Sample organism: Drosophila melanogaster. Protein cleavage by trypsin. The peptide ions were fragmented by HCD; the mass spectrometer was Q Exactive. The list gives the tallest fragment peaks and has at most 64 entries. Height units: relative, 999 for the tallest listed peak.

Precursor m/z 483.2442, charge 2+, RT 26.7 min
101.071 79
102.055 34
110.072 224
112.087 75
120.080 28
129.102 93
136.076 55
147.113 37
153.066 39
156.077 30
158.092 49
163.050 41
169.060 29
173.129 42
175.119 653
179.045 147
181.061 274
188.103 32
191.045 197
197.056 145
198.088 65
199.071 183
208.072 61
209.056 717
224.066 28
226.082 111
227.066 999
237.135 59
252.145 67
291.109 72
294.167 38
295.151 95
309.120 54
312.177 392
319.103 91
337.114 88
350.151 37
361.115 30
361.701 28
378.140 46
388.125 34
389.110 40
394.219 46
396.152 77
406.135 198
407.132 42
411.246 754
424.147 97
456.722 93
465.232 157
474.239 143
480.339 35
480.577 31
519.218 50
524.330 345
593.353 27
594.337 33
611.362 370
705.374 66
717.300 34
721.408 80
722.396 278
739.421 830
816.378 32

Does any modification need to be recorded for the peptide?
Yes, it bears cyclisation to pyroglutamate on the N-terminus.

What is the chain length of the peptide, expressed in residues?
It contains 8 residues.

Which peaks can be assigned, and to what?
227.066 → b2
739.421 → y6
411.246 → y3
209.056 → b2-18
175.119 → y1
312.177 → y2
611.362 → y5
524.330 → y4
722.396 → y6-17
110.072 → imm. H
199.071 → a2
474.239 → precursor-18^2+
424.147 → b4-18
295.151 → y2-17
337.114 → b3-18
721.408 → y6-18
101.071 → imm. Q
112.087 → imm. R-17
237.135 → int VH
158.092 → y1-17
394.219 → y3-17
294.167 → y2-18
594.337 → y5-17
361.701 → y6-17^2+
593.353 → y5-18

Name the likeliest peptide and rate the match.
(pyro)-QDQSLVHR 99%

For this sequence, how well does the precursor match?
A theoretical m/z of 483.2436 puts the error at +1.2 ppm.

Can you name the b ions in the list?
b2.

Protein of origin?
Phosphoseryl tRNA kinase, isoform A (Pstk, Q9VWF7), residues 219 to 226.

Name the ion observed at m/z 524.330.
At m/z 524.330 the ion is y4, which denotes the last 4 residues (LVHR), charge 1+.